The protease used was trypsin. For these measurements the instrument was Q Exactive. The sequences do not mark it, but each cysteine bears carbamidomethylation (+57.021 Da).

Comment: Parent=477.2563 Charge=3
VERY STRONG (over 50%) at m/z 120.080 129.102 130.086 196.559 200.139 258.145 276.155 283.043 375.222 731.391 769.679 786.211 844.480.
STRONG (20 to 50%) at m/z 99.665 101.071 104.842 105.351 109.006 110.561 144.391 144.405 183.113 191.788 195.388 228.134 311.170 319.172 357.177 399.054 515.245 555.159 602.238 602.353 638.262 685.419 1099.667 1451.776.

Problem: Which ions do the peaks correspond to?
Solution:
y2 276.155
y3 375.222
y5 602.353
y6 731.391
y7 844.480
b2 228.134
b5 515.245
y1-H2O 129.102
y1-NH3 130.086
y2-H2O 258.145
a2 200.139
EQV internal 357.177
immonium Q 101.071

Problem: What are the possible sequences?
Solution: NLSEAAIEQVVEK
ID confidence: 0.99

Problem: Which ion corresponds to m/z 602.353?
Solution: mz=602.353; ion=y5; description=the last 5 residues (QVVEK), charge 1+

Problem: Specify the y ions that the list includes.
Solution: y2, y3, y5, y6 and y7.

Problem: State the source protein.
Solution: Sulfotransferase (LOC115575714, A0A671Z0T4), residues 206 to 218.